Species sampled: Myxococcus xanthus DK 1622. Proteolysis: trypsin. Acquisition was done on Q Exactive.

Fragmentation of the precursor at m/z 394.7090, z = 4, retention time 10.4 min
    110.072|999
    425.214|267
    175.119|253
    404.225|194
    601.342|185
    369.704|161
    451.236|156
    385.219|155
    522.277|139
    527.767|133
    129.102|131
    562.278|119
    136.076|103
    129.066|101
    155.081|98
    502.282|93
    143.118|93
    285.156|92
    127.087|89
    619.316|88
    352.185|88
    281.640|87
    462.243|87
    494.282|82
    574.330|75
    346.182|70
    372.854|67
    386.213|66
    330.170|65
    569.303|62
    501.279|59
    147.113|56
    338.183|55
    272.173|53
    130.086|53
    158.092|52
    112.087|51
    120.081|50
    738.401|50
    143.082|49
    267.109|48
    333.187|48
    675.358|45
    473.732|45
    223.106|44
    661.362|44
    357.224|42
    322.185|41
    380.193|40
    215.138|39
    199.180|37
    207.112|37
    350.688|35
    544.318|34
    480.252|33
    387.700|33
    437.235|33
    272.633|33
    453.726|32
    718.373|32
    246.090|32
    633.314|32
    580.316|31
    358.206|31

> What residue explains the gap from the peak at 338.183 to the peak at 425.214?
Gap 87.031: serine (S), residue mass 87.032.

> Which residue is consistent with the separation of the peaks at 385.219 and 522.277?
They sit 137.058 apart, and that matches histidine (H) (residue mass 137.059).

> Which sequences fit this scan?
RVEHHELIHSYR 99%

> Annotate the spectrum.
imm(H) at 110.072, imm(R-NH3) at 112.087, b2-NH3(2+) at 120.081, imm(Y) at 136.076, y1-NH3 at 158.092, y1 at 175.119, int(EH) at 267.109, y4-H2O(2+) at 272.633, y4(2+) at 281.640, b5(2+) at 330.170, y2 at 338.183, y8(3+) at 352.185, a3 at 357.224, int(HEL) at 380.193, b3 at 385.219, y6-NH3(2+) at 386.213, y3 at 425.214, b7(2+) at 451.236, a4 at 494.282, b4 at 522.277, y4 at 562.278, y5 at 675.358

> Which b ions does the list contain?
b3, b4, b5 and b7.